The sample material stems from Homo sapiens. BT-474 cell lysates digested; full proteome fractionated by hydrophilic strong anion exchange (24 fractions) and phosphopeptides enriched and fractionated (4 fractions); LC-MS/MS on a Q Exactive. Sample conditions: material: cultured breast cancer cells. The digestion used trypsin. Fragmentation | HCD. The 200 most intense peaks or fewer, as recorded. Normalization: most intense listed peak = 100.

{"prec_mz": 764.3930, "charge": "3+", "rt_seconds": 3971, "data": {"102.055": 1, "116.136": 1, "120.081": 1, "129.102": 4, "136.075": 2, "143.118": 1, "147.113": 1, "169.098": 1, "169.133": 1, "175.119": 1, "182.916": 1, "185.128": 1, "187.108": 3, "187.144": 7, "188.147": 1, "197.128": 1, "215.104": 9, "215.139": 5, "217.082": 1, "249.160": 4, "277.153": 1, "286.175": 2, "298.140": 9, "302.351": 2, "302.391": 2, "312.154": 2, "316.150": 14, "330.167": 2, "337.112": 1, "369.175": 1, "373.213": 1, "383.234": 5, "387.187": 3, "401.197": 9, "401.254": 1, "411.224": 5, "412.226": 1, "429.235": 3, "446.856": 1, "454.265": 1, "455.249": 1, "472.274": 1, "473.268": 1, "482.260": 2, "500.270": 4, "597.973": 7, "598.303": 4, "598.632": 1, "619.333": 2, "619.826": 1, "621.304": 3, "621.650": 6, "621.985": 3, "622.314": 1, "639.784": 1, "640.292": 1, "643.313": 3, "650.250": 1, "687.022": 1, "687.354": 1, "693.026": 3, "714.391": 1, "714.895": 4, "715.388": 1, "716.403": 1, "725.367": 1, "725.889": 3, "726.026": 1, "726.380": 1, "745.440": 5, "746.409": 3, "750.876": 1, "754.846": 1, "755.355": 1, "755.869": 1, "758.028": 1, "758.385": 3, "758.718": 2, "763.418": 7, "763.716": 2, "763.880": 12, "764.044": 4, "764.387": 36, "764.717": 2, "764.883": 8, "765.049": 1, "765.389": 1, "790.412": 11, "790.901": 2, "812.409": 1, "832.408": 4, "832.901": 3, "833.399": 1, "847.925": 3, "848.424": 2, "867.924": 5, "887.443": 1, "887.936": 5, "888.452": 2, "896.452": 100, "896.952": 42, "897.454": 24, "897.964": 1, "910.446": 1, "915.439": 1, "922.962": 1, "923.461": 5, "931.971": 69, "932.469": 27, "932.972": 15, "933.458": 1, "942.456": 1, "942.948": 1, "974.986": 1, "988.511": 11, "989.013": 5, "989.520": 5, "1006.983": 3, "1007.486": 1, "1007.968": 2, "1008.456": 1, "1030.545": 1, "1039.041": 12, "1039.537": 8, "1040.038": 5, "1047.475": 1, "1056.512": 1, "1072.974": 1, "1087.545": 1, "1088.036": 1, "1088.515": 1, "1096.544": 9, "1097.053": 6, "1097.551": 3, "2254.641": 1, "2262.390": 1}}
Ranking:
  VDTIAPDESFSRLDAGRVNTK (0.90)
Elemental formula: C97H159N29O35
Calculated monoisotopic mass: 2290.1553 Da
Precursor mass error: +0.8 ppm
Matched intensity: 75%
Bonds covered: 10 of 20
Protein: Ephrin type-B receptor 3 (EPHB3, P54753)
Protein's organism: Homo sapiens
Measured neutral mass: 2290.157 Da
Residues the ladder does not order: S9-D14, A15-T20
Explained peaks:
immonium E: 102.06
immonium F: 120.08
y1-H2O: 129.10
y1: 147.11
internal AP: 169.10
internal IA: 185.13
a2: 187.11
internal TI-CO: 187.14
internal TI-CO isotope: 188.15
internal TI-H2O: 197.13
b2: 215.10
internal TI: 215.14
internal DT: 217.08
internal TIA: 286.18
b3-H2O: 298.14
internal DTI-H2O: 312.15
b3: 316.15
internal DTI: 330.17
b4-H2O: 411.22
b4-H2O isotope: 412.23
b4: 429.24
a5: 472.27
b5-H2O: 482.26
b5: 500.27
y19^3+: 693.03
y13^2+: 725.89
y7: 745.44
precursor-H2O^3+: 758.39
precursor-H2O^3+ isotope: 758.72
precursor^3+: 764.39
precursor^3+ isotope: 764.72
precursor^3+ 2nd isotope: 765.05
precursor^3+ 3rd isotope: 765.39
y14^2+: 790.41
y15^2+: 847.93
y15^2+ isotope: 848.42
y16-H2O^2+: 887.44
y16-NH3^2+: 887.94
y16^2+: 896.45
y16^2+ isotope: 896.95
y16^2+ 2nd isotope: 897.45
y16^2+ 3rd isotope: 897.96
y17-H2O^2+: 922.96
y17-NH3^2+: 923.46
y17^2+: 931.97
y17^2+ isotope: 932.47
y17^2+ 2nd isotope: 932.97
y18^2+: 988.51
y18^2+ isotope: 989.01
y18^2+ 2nd isotope: 989.52
y19^2+: 1039.04
y19^2+ isotope: 1039.54
y19^2+ 2nd isotope: 1040.04
y20-H2O^2+: 1087.55
y20^2+: 1096.54
y20^2+ isotope: 1097.05
y20^2+ 2nd isotope: 1097.55